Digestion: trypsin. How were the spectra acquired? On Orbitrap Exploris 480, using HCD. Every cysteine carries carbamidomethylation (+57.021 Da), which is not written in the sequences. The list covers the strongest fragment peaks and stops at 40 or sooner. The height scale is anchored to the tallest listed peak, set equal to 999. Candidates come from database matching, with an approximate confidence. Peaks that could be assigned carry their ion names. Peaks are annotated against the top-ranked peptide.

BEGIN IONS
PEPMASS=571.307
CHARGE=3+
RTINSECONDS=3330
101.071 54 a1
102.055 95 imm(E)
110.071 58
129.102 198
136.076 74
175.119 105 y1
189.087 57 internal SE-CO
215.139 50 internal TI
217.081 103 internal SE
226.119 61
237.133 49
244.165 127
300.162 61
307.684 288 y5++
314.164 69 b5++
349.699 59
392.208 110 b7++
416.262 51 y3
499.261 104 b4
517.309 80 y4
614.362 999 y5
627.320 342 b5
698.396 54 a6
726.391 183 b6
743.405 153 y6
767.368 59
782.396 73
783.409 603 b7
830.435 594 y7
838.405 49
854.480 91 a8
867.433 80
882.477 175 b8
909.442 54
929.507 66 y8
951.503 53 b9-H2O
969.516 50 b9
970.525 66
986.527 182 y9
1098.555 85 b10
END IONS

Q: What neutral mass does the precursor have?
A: The calculation (m/z − 1.00728) × 3 returns 1710.899 Da.

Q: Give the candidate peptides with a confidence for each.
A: QRVDQVGVSEPTIQR, probability 99%

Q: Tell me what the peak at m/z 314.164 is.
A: The ion b5++ accounts for m/z 314.164: the first 5 residues (QRVDQ), charge 2+.

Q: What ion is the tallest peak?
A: The identity of the m/z 614.362 peak is y5: the last 5 residues (PTIQR), charge 1+.

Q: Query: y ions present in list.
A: y1, y3, y4, y5, y6, y7, y8 and y9.